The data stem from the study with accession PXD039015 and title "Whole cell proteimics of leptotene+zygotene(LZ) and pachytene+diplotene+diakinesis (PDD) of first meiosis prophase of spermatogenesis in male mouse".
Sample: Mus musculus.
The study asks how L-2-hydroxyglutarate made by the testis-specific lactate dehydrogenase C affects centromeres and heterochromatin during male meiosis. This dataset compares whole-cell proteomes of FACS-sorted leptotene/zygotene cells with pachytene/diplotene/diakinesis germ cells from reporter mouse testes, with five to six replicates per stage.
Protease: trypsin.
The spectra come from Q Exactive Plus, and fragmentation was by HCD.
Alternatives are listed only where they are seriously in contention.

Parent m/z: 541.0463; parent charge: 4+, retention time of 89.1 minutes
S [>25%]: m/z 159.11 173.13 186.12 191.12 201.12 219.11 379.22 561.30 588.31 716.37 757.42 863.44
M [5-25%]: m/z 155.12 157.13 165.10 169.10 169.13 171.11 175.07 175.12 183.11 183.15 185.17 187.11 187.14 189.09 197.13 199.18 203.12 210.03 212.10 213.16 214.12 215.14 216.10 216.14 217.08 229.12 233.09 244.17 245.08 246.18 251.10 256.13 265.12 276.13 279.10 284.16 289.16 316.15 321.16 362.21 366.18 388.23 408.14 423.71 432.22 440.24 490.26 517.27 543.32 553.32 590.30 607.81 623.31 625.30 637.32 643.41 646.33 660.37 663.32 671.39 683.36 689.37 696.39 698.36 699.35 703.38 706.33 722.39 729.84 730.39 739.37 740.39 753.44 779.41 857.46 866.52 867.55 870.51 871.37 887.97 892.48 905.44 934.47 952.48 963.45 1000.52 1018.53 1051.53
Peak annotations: 362.21 [y3], 490.26 [y4], 561.30 [y5], 660.37 [y6], 757.42 [y7], 379.22 [y7++], 870.51 [y8], 543.32 [y10++], 887.97 [y16++], 683.36 [y19+++], 201.12 [b2], 646.33 [b12++], 740.39 [y7-NH3], 183.11 [b2-H2O], 637.32 [b12-H2O++], 173.13 [a2], 316.15 [int. VSE]
Potential peptides: {"ISSVSEVMKDSKLPVAQSQK": 0.99}
Modifications: none
Molecular formula: C92H161N25O32S
Calculated monoisotopic mass: 2160.1460 Da
Error: +4.7 ppm
Explained intensity: 25%
Backbone bonds with an ion: 10 of 19
Protein's organism: Mus musculus
Looks chimeric with: FAFQAEVNR [z=2] - 175.12 [y1], 219.11 [b2], 289.16 [y2], 366.18 [b3], 388.23 [y3], 517.27 [y4], 588.31 [y5], 716.37 [y6], 863.44 [y7], 934.47 [y8]